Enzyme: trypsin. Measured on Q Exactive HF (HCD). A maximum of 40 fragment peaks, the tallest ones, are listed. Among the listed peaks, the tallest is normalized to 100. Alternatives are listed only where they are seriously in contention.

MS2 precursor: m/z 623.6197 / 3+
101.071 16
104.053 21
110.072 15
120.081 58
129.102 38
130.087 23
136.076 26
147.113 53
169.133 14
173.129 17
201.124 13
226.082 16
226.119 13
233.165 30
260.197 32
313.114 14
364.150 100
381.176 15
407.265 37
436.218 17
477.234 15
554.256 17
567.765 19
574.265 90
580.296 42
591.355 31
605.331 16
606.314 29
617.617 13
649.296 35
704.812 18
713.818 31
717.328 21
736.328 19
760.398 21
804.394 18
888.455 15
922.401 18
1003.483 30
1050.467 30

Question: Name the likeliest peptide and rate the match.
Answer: QNSLEYMDQNDDRLK (confident)

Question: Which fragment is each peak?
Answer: a1+ at 101.07, imm(M) at 104.05, y1-H2O+ at 129.10, y1-NH3+ at 130.09, imm(Y) at 136.08, y1+ at 147.11, b2-NH3+ at 226.08, y2+ at 260.20, b3-NH3+ at 313.11, y7-NH3++ at 436.22, b5-H2O+ at 554.26, y9++ at 567.77, precursor-H2O+++ at 617.62, y10++ at 649.30, y11-H2O++ at 704.81, y11++ at 713.82, b6-H2O+ at 717.33, y6+ at 760.40, y7+ at 888.46, y8+ at 1003.48

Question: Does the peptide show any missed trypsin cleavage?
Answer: 1, C-terminal to R13.

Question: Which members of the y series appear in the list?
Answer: y1, y2, y6, y7, y8, y9, y10 and y11.

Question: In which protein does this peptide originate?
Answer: Hepatic and glial cell adhesion molecule (Hepacam, Q640R3), residues 278 to 292.

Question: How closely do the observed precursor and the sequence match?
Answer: m/z (calc) = 623.6196; error = +0.1 ppm.